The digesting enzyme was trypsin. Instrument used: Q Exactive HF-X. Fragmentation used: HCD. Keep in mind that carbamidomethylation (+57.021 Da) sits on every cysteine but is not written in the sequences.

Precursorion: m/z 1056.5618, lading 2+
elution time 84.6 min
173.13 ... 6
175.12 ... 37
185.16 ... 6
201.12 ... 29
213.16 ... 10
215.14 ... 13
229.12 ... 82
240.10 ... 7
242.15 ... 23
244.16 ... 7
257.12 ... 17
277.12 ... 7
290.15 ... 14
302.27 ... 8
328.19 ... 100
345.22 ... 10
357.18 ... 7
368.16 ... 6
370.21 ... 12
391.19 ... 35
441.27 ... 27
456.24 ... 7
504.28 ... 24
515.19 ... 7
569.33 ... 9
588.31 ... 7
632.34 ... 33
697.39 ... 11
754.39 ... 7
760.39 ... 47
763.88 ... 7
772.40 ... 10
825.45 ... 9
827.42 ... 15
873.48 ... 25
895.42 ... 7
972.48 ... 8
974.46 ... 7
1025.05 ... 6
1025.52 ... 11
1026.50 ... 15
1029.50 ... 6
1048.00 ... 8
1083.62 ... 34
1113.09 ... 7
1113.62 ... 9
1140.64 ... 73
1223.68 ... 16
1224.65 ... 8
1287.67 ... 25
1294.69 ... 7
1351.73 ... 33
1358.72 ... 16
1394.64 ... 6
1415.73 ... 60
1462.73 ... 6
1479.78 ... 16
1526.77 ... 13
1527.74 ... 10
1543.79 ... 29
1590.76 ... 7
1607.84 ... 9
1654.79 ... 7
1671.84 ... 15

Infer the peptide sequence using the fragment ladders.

The uncharged mass of the precursor at m/z 1056.5618 (2+) is 2111.109 Da.

y series, C-terminal residue first, counted from water plus a proton (19.018):
y1 175.12: +156.10 = R
y2 290.15: +115.03 = D
y3 391.19: +101.04 = T
y4 504.28: +113.09 = L/I
y5 632.34: +128.06 = Q
y6 760.39: +128.05 = Q
y7 873.48: +113.09 = L/I
y9 1083.62: +210.14 = a mass that would fit L/I + P
y10 1140.64: +57.02 = G
y11 1287.67: +147.03 = M(+15.99)
y12 1358.72: +71.05 = A
y13 1415.73: +57.01 = G
y14 1543.79: +128.06 = Q
y15 1671.84: +128.05 = Q
Delta mass, final y ion to intact peptide (MH+): 440.28 = a stretch of undetermined residues

b series, read from the N-terminus, starting from a proton (1.007):
b2 229.12: +228.11 = a mass that would fit D + L/I, or E + V, or M + P
b3 328.19: +99.07 = V
b4 441.27: +113.08 = L/I
b5 569.33: +128.06 = Q
b6 697.39: +128.06 = Q
b? 825.45: +128.06 = a mass that would fit Q, or A + G
b? 972.48: +147.03 = M(+15.99)
b? 1029.50: +57.02 = G

What the steps support is [gap 228.11]VLQQGAM[Oxidation]G[gap 210.14]LQQLTDR; they leave the rest open. Any L could be I.

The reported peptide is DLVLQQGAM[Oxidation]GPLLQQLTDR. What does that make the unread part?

228.11 = DL (calculated 228.111)
210.14 = PL (calculated 210.137)
Whole peptide: calculated 2111.104 Da, measured 2111.109.

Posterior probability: 0.99
Peak assignments: {"y1": 175.12, "LV-CO internal": 185.16, "a2": 201.12, "LV internal": 213.16, "LT internal": 215.14, "b2": 229.12, "LQ internal": 242.15, "QQ internal": 257.12, "y2": 290.15, "b3": 328.19, "LQQ internal": 370.21, "y3": 391.19, "b4": 441.27, "y4": 504.28, "b5": 569.33, "y5": 632.34, "b6": 697.39, "y6": 760.39, "y14-NH3^2": 763.88, "y14^2": 772.40, "b8": 825.45, "y15-H2O^2": 827.42, "y7": 873.48, "b9": 972.48, "b10": 1029.50, "y9": 1083.62, "y10": 1140.64, "y11": 1287.67, "y13-CH4SO": 1351.73, "y12": 1358.72, "y13": 1415.73, "y14-CH4SO": 1479.78, "y14-NH3": 1526.77, "y14": 1543.79, "y15": 1671.84}